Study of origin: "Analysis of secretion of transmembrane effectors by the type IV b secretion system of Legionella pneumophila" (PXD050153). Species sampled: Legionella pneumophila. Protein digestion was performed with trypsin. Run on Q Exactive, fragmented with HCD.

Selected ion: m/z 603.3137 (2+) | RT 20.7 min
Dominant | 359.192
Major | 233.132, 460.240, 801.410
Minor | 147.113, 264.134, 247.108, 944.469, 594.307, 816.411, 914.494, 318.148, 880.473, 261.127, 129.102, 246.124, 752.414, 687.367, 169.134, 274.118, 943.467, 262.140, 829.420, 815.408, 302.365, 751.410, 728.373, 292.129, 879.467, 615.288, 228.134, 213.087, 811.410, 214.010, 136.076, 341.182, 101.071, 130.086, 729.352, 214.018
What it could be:
1. QYLNNLTPDK, 99%
Modified residues: none
Formula: C53H84N14O18
Precursor error: +3.4 ppm
Explained intensity: 59%
Cleavages seen: 7 of 9
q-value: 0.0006
Observed mass: 1204.613 Da
Fragment assignments: [(359.192, "y3"), (460.240, "y4"), (801.410, "y7"), (147.113, "y1"), (264.134, "a2"), (594.307, "p-H2O^2"), (914.494, "y8"), (129.102, "y1-H2O"), (687.367, "y6"), (274.118, "b2-H2O"), (262.140, "y2"), (829.420, "b7-H2O"), (728.373, "b6-H2O"), (292.129, "b2"), (615.288, "b5-H2O"), (228.134, "internal-LN"), (213.087, "internal-PD"), (136.076, "Y immonium"), (341.182, "y3-H2O"), (101.071, "a1"), (130.086, "y1-NH3"), (729.352, "b6-NH3")]